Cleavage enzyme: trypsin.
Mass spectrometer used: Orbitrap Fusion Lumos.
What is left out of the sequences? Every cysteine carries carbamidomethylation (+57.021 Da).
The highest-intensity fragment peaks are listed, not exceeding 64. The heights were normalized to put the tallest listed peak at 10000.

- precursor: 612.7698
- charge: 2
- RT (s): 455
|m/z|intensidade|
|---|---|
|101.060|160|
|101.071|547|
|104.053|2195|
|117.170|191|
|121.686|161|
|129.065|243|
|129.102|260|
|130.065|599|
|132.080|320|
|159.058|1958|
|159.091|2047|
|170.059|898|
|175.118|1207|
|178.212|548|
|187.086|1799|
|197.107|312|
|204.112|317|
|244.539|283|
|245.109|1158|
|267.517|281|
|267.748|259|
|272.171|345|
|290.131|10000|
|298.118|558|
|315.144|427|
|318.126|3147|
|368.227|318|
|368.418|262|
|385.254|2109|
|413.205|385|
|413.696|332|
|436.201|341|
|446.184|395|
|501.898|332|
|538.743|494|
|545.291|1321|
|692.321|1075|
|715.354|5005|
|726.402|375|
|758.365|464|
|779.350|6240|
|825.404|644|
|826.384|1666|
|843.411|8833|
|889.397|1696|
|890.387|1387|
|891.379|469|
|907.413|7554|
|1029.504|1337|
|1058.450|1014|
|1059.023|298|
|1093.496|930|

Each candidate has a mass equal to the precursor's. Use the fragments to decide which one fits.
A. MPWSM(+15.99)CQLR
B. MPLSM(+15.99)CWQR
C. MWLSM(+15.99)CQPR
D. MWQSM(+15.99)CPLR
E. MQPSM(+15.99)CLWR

Candidate D. Count the b and y ions that match: 2 for A, 2 for B, 5 for C, 9 for D and 2 for E.

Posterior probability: 99%
Ions assigned: {"101.071": "imm. Q", "104.053": "imm. M", "159.091": "imm. W", "175.118": "y1", "290.131": "a2", "315.144": "int(WQ)", "318.126": "b2", "368.227": "y3-NH3", "385.254": "y3", "446.184": "b3", "538.743": "y8-NH3^2", "545.291": "y4", "692.321": "y5", "715.354": "y6-CH4SO", "779.350": "y6", "843.411": "y7-CH4SO", "889.397": "y7-H2O", "890.387": "y7-NH3", "907.413": "y7", "1093.496": "y8"}